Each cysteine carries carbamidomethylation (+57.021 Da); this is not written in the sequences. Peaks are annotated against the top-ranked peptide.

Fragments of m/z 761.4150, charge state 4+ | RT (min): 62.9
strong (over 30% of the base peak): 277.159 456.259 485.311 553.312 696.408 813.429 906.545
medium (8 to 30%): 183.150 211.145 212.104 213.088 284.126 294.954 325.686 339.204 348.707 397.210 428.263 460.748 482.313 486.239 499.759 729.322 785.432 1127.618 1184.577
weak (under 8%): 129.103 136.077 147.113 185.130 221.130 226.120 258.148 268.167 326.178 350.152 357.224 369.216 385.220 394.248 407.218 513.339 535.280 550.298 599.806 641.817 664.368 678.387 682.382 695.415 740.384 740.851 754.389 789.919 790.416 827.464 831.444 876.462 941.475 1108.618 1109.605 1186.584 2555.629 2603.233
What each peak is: 147.11 y1 +K, 485.31 y4 +PLQ, 696.41 y6 +PN, 348.71 y6^2, 906.55 y8 +PI, 682.38 y13^2, 385.22 b3 +REV, 456.26 b4 +A, 553.31 b5 +P, 277.16 b5^2, 325.69 b6^2 +P, 813.43 b7 +Y, 407.22 b7^2, 499.76 b9^2 +QG, 535.28 b10^2 +A, 1184.58 b11 +D, 789.92 b15^2, 129.10 y1-H2O, 258.15 y2-NH3, 831.44 b16-H2O^2, 357.22 a3, 428.26 a4, 785.43 a7, 183.15 int(PI-CO), 185.13 int(LA), 211.15 int(PI), 212.10 int(PN), 213.09 int(DP), 268.17 int(VAP), 284.13 int(ADP), 339.20 int(PLQ), 397.21 int(EVAP), 486.24 int(PPYQ), 550.30 int(PNPLQ), 136.08 imm. Y, 790.42 b15^2 isotope
Leading candidate: REVAPPYQGADPILATALASDPIPNPLQK (firm, 99%)
Calculated mass: 3041.6186 Da
Cleavages seen: 14 of 28
Protein: Tumor necrosis factor receptor superfamily member 1A (TNFRSF1A, P19438)
Protein positions: 312-340
Protein's organism: Homo sapiens
Residues the ladder does not order: R1-V3, Q8-G9, P12-A15, A17-D21, P22-I23, P24-N25, P26-Q28

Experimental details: Source species: Homo sapiens. Digested with trypsin. Precursor fragmentation: HCD.